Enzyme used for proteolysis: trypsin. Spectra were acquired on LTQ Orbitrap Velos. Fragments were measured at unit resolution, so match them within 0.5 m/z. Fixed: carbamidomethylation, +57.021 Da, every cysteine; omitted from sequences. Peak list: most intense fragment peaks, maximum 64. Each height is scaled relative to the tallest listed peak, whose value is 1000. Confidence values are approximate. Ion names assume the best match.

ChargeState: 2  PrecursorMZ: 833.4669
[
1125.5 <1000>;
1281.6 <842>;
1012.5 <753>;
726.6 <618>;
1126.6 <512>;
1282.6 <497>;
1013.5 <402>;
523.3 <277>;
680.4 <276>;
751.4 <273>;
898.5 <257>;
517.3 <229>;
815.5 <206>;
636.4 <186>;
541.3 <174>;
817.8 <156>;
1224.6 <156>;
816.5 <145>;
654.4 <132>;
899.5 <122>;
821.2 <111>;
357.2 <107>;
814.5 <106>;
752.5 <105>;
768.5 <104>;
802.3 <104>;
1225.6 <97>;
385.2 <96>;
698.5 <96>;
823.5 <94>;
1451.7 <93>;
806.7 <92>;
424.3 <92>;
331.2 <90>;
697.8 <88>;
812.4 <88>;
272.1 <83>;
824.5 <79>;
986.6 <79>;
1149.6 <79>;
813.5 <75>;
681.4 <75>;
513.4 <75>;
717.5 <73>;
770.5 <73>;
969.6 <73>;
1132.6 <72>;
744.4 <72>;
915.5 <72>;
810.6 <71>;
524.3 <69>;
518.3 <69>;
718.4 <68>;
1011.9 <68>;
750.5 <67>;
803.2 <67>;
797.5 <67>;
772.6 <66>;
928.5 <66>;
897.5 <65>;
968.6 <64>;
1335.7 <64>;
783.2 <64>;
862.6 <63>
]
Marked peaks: 331.2 y3; 517.3 y4; 680.4 y5; 751.4 y6; 898.5 y7; 1012.5 y8; 1125.5 y9; 1224.6 y10; 1281.6 y11; 1451.7 y13; 726.6 y13++; 783.2 y14++; 272.1 b3; 385.2 b4; 541.3 b6; 654.4 b7; 768.5 b8; 915.5 b9; 986.6 b10; 1149.6 b11; 1335.7 b12; 424.3 b5-H2O; 523.3 b6-H2O; 636.4 b7-H2O; 750.5 b8-H2O; 897.5 b9-H2O; 968.6 b10-H2O; 969.6 b10-NH3; 1132.6 b11-NH3; 357.2 a4; 513.4 a6; 518.3 y4 isotope; 681.4 y5 isotope; 752.5 y6 isotope; 899.5 y7 isotope; 1013.5 y8 isotope; 1126.6 y9 isotope; 1225.6 y10 isotope; 1282.6 y11 isotope
Candidate sequences: {"TLGIGVINFAYWLAK": "99%"}
Modifications: none
Elemental formula: C82H124N18O19
Theoretical neutral mass: 1664.9290 Da
Mass error: -5.9 ppm
Stretches of unproven order: L13-K15